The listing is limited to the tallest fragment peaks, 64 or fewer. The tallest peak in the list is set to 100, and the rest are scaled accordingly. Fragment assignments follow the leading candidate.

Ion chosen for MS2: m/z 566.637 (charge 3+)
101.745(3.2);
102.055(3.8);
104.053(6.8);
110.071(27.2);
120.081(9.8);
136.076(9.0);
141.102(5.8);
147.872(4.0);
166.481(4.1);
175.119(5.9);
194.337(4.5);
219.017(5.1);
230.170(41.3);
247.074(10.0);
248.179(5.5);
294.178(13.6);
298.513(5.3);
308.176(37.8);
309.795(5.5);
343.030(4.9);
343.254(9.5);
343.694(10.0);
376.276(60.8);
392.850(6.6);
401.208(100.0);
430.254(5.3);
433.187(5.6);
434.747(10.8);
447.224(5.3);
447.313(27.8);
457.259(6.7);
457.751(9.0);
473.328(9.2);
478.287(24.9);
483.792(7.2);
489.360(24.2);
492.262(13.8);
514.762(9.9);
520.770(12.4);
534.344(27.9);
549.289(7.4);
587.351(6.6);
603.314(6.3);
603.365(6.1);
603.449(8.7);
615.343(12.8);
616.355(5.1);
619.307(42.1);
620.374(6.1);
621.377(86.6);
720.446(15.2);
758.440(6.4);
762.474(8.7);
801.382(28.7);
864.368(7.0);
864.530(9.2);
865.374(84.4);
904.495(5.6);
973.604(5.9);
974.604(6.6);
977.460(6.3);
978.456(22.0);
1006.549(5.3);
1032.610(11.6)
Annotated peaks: 104.053 is imm(M), 230.170 is intact tag, 376.276 is y1, 447.313 is y2, 534.344 is y3, 603.365 is y4-H2O, 619.307 is b5, 621.377 is y4, 720.446 is y5, 801.382 is b7-CH4SO, 865.374 is b7, 978.456 is b8
Matches:
1. (tmt)-GM(ox)GGAMDLVSSAK(tmt) (high, 95%)
2. (tmt)-GMGGAM(ox)DLVSSAK(tmt) (very low, 5%)
Same sequence; the site is what is uncertain.
Modifications: a TMT 6/10/11-plex tag on the N-terminus, oxidation on M2 and a TMT 6/10/11-plex tag on K13
Monoisotopic mass: 1696.8894 Da
Matched intensity: 44%
Cleavages seen: 7 of 12
Organism: Felis catus

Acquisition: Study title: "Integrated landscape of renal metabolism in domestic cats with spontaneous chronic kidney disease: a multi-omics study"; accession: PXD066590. Species: Felis catus. Sample conditions: material: kidney medulla. The protease used was trypsin. Run on Orbitrap Fusion Lumos.